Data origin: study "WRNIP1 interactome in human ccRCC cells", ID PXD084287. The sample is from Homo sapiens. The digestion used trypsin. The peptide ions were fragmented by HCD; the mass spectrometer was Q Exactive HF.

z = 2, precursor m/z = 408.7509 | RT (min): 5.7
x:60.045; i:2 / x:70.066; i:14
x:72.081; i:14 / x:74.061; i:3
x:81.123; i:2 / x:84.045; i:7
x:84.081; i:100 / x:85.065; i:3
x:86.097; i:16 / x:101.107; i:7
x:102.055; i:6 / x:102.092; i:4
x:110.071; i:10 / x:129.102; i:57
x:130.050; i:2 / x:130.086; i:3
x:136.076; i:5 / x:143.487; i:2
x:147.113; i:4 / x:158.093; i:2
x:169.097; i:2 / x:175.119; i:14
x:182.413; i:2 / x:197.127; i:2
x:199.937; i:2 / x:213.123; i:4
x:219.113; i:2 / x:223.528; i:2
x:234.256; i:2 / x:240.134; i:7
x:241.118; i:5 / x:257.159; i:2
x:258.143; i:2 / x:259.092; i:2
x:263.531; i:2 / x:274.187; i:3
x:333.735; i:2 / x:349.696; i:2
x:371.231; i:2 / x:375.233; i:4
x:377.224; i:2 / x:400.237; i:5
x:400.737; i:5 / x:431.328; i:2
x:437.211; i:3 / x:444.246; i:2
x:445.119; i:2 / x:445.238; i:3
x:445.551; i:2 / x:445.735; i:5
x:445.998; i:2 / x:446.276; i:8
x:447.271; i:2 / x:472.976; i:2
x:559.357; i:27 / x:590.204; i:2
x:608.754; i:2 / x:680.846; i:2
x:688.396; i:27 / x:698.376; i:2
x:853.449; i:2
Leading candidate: KELATVR
Assignment confidence: firm, 99%
Modifications: none | Theoretical neutral mass: 815.4865 Da | Cleavages seen: 6 of 6 | Species: Homo sapiens | Order taken from the database: none
Fragment matches:
x:60.045; i:2; id:unassigned / x:70.066; i:14; id:unassigned
x:72.081; i:14; id:immonium V / x:74.061; i:3; id:immonium T
x:81.123; i:2; id:unassigned / x:84.045; i:7; id:immonium E-H2O
x:84.081; i:100; id:immonium K-NH3 / x:85.065; i:3; id:unassigned
x:86.097; i:16; id:immonium L/I / x:101.107; i:7; id:a1
x:102.055; i:6; id:immonium E / x:102.092; i:4; id:unassigned
x:110.071; i:10; id:unassigned / x:129.102; i:57; id:unassigned
x:130.050; i:2; id:unassigned / x:130.086; i:3; id:unassigned
x:136.076; i:5; id:unassigned / x:143.487; i:2; id:unassigned
x:147.113; i:4; id:unassigned / x:158.093; i:2; id:y1-NH3
x:169.097; i:2; id:unassigned / x:175.119; i:14; id:y1
x:182.413; i:2; id:unassigned / x:197.127; i:2; id:unassigned
x:199.937; i:2; id:unassigned / x:213.123; i:4; id:b4-NH3^2
x:219.113; i:2; id:unassigned / x:223.528; i:2; id:unassigned
x:234.256; i:2; id:unassigned / x:240.134; i:7; id:b2-H2O
x:241.118; i:5; id:b2-NH3 / x:257.159; i:2; id:y2-NH3
x:258.143; i:2; id:b2 / x:259.092; i:2; id:unassigned
x:263.531; i:2; id:unassigned / x:274.187; i:3; id:y2
x:333.735; i:2; id:unassigned / x:349.696; i:2; id:unassigned
x:371.231; i:2; id:b3 / x:375.233; i:4; id:y3
x:377.224; i:2; id:unassigned / x:400.237; i:5; id:precursor-NH3^2
x:400.737; i:5; id:precursor-NH3^2+i / x:431.328; i:2; id:unassigned
x:437.211; i:3; id:unassigned / x:444.246; i:2; id:unassigned
x:445.119; i:2; id:unassigned / x:445.238; i:3; id:unassigned
x:445.551; i:2; id:unassigned / x:445.735; i:5; id:unassigned
x:445.998; i:2; id:unassigned / x:446.276; i:8; id:y4
x:447.271; i:2; id:unassigned / x:472.976; i:2; id:unassigned
x:559.357; i:27; id:y5 / x:590.204; i:2; id:unassigned
x:608.754; i:2; id:unassigned / x:680.846; i:2; id:unassigned
x:688.396; i:27; id:y6 / x:698.376; i:2; id:unassigned
x:853.449; i:2; id:unassigned